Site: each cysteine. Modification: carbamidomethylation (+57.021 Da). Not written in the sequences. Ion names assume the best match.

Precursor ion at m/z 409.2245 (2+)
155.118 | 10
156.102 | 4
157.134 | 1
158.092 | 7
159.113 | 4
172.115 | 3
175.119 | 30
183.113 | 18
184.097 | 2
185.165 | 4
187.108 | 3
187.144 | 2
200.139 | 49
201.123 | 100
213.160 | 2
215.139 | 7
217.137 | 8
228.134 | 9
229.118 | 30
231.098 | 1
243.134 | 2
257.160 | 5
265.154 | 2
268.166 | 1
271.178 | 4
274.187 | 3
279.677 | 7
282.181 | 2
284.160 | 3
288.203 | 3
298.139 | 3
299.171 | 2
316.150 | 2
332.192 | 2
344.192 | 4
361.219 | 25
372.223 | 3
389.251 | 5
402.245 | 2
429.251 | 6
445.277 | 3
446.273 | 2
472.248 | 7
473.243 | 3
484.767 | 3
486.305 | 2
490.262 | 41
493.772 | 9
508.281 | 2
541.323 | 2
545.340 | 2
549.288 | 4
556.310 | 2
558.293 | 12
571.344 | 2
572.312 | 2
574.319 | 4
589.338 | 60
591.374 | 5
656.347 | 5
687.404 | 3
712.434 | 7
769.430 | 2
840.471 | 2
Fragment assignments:
a2	201.123
y4	490.262
y1	175.119
b2	229.118
y3	361.219
y1-NH3	158.092
y4-H2O	472.248
y2-NH3	257.160
int(LV-CO)	185.165
y3-NH3	344.192
int(SV-CO)	159.113
int(VES-H2O)	298.139
int(SV)	187.108
y2	274.187
int(VES)	316.150
int(LV)	213.160
Rank 1: DLVESVR (very strong)
Chemical formula: C34H60N10O13 | Monoisotopic mass: 816.4341 Da | Intensity explained: 48% | Bond coverage: 5 of 6 | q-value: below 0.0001 | Measured neutral mass: 816.434 Da
Apparently also in the isolation window: MLELGQK [z=2] - y3 332.192, y4 445.277, y5 574.319, y6 687.404

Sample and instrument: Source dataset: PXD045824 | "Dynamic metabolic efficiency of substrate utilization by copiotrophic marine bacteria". The study's record names Alteromonas macleodii and Ruegeria pomeroyi DSS-3. The sample: strain: DSS-3; material: cells; medium: glucose + acetate. The protease here was trypsin. Mass spectrometer: Orbitrap Fusion.